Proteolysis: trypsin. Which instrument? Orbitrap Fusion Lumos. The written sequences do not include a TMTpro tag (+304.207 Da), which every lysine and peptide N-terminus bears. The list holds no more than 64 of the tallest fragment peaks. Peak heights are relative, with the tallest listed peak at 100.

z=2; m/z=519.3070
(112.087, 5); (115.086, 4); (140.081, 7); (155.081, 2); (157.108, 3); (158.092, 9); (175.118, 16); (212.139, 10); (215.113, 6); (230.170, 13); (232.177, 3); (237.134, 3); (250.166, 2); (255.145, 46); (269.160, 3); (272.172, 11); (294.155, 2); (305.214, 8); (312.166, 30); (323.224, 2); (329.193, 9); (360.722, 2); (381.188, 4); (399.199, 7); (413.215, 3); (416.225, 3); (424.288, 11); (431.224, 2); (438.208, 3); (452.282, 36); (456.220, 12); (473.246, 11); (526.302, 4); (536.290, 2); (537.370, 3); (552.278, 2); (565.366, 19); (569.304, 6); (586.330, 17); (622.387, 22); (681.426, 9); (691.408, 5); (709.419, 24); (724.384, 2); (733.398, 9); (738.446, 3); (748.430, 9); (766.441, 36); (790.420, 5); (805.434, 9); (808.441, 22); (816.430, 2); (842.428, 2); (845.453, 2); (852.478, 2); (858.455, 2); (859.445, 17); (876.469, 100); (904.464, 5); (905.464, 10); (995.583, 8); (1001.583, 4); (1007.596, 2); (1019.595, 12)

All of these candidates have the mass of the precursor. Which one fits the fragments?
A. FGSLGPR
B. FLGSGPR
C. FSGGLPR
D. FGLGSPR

B, which is FLGSGPR. Matched b and y ion counts: 7 for A, 11 for B, 5 for C and 7 for D.

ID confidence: 99%
Assigned peaks:
m/z 112.087: immonium R-NH3
m/z 155.081: internal GP
m/z 157.108: y1-H2O
m/z 158.092: y1-NH3
m/z 175.118: y1
m/z 255.145: y2-NH3
m/z 272.172: y2
m/z 305.214: intact tag
m/z 312.166: y3-NH3
m/z 329.193: y3
m/z 399.199: y4-NH3
m/z 416.225: y4
m/z 424.288: a1
m/z 452.282: b1
m/z 456.220: y5-NH3
m/z 473.246: y5
m/z 537.370: a2
m/z 565.366: b2
m/z 569.304: y6-NH3
m/z 586.330: y6
m/z 622.387: b3
m/z 681.426: a4
m/z 691.408: b4-H2O
m/z 709.419: b4
m/z 738.446: a5
m/z 748.430: b5-H2O
m/z 766.441: b5